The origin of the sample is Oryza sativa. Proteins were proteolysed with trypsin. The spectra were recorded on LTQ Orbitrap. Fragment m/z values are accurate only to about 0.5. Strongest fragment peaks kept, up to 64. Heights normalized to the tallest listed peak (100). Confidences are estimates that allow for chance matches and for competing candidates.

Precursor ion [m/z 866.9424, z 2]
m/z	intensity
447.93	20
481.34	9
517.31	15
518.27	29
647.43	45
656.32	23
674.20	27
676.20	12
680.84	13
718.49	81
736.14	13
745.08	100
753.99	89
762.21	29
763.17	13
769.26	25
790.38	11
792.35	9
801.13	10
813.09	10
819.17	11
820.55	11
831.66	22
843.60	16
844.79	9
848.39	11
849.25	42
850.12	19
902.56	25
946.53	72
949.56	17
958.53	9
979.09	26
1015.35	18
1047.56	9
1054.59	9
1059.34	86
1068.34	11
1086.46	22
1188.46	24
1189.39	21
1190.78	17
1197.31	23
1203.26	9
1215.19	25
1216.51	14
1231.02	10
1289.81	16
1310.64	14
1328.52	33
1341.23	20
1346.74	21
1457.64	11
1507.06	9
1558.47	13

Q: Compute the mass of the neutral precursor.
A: 1731.870 Da, the result of (m/z minus 1.00728) times 2.

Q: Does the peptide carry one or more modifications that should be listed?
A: Yes, the peptide bears carbamidomethylation on C3.

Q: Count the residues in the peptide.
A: 15 residues long.

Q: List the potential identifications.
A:
  LIC[Carbamidomethyl]GTEIDLAELETR | 99%

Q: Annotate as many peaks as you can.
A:
518.27	y4
647.43	y5
718.49	y6
831.66	y7
946.53	y8
1059.34	y9
1188.46	y10
1289.81	y11
1346.74	y12
753.99	y13^2
674.20	b6
902.56	b8
1015.35	b9
1086.46	b10
1328.52	b12
1457.64	b13
745.08	y13-H2O^2
656.32	b6-H2O
769.26	b7-H2O
1310.64	b12-H2O
517.31	a5
1189.39	y10+i